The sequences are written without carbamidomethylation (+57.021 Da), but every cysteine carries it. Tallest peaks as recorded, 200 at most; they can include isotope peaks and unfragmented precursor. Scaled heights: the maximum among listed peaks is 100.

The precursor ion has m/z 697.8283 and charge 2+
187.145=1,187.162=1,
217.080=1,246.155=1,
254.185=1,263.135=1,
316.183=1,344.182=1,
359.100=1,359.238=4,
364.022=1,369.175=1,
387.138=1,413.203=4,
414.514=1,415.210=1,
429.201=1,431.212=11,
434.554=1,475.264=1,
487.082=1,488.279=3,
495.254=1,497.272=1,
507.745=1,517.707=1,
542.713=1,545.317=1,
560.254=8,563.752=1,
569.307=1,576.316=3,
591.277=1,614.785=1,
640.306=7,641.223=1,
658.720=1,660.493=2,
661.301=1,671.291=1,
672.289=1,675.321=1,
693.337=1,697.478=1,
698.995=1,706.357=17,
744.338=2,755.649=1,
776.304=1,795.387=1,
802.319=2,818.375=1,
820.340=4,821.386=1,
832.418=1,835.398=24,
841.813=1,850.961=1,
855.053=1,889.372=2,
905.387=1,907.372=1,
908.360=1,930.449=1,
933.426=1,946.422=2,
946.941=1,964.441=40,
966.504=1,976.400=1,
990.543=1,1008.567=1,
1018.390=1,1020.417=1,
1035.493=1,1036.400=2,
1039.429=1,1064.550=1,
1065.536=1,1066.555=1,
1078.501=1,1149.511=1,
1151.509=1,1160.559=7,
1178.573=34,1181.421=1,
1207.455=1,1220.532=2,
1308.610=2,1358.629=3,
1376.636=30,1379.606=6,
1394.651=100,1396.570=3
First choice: DTK(+86.04)EEMSELAR - fairly confident
Modifications: hydroxyisobutyrylation on K3
Formula: C56H95N15O24S
Calculated monoisotopic mass: 1393.6395 Da
Backbone bonds with an ion: 10 of 10
Protein: Unconventional myosin-XVIIIa (Myo18a, Q9JMH9)
Residues: 1878-1888
Organism: Mus musculus
Fragment matches: b2+ at 217.080 | y2+ at 246.155 | int(K(+86.04)E) at 344.182 | y3+ at 359.238 | b3-H2O+ at 413.203 | b3+ at 431.212 | y4+ at 488.279 | b4+ at 560.254 | y10++ at 640.306 | b5-H2O+ at 671.291 | y6+ at 706.357 | b6-H2O+ at 802.319 | y7-NH3+ at 818.375 | b6+ at 820.340 | y7+ at 835.398 | b7-H2O+ at 889.372 | b7+ at 907.372 | y8-H2O+ at 946.422 | y8+ at 964.441 | b8-H2O+ at 1018.390 | b8+ at 1036.400 | b9+ at 1149.511 | y9-H2O+ at 1160.559 | y9+ at 1178.573 | b10+ at 1220.532 | p+ at 1394.651

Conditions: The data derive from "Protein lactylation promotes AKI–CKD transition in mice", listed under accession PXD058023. Sample source (organism): Mus musculus. Sample details: material: kidney. The digesting enzyme was trypsin. Recorded on timsTOF Pro. The software merged each recognised isotope cluster into one peak at charge 1.